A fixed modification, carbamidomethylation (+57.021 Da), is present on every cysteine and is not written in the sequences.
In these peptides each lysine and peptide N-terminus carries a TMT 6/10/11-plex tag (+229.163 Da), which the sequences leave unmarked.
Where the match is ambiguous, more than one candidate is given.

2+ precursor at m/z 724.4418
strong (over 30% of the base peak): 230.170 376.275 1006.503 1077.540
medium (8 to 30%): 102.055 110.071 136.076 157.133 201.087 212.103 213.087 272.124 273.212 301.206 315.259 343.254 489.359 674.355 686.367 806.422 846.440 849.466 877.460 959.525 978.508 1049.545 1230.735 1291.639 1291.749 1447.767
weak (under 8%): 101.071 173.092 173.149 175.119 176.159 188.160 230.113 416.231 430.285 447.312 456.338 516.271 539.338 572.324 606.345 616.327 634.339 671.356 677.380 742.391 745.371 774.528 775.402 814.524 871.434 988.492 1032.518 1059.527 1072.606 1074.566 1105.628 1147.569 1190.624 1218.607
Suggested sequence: ISEDTAILK
Estimated confidence: firm, 99%
Modifications: only the fixed ones; Molecular formula: C59[13C]8H116N12[15N]2O20; Mass error: -0.6 ppm; Bond coverage: 7 of 8; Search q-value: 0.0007; Precursor neutral mass: 1446.869 Da
Interpreted peaks: 376.275 [y1]; 489.359 [y2]; 774.528 [y5]; 1105.628 [y8]; 343.254 [b1]; 430.285 [b2]; 674.355 [b4]; 775.402 [b5]; 846.440 [b6]; 959.525 [b7]; 1072.606 [b8]; 315.259 [a1]; 102.055 [immonium E]; 230.170 [tag ion]

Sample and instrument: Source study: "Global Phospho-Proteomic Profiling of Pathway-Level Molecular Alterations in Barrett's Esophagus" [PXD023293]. Sample organism: Homo sapiens. Recorded for this sample: material: esophageal biopsy; multiplexed: Barrett's esophagus, paired adjacent normal and non-Barrett's control biopsies. Peptides were produced with trypsin as the protease. MS used: Q Exactive HF-X. These are deconvoluted peaks, so an ion of higher charge, the precursor included, can appear at its 1+ m/z.